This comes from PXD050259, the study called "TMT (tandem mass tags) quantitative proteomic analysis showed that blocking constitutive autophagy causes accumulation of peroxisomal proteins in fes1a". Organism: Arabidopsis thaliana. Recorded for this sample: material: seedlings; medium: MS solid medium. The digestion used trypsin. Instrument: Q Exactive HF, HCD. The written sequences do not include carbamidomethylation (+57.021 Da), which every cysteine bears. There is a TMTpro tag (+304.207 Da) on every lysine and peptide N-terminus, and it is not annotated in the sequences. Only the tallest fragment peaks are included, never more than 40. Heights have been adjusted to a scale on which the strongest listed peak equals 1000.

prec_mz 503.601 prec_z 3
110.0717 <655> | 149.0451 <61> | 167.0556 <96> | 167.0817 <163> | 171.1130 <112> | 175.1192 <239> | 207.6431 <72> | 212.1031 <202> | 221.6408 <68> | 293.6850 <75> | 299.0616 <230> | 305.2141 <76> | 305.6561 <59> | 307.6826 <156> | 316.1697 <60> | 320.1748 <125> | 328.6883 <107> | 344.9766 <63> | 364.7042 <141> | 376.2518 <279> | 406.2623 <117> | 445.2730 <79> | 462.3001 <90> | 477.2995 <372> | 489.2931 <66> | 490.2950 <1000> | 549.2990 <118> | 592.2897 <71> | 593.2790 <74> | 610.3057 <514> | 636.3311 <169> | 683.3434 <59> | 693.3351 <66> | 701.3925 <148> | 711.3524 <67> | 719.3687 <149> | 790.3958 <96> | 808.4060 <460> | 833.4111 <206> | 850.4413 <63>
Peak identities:
y1 +R	175.1192
y5	610.3057
y5 2+	305.6561
y6 +T	711.3524
y7 +P	808.4060
b1 +A	376.2518
b2 +N	490.2950
b4 +PN	701.3925
y5-H2O	592.2897
y5-NH3	593.2790
y7-H2O	790.3958
a2	462.3001
NP internal	212.1031
imm(H)	110.0717
intact tag	305.2141
Best candidate: ANPNPTPNHSR
How sure: near certain, 99%
Molecular formula: C57[13C]7H102N20[15N]2O20
Matched intensity: 57%
Bonds covered: 6 of 10
Order not fixed by the main ion series: P3-N4, P7-S10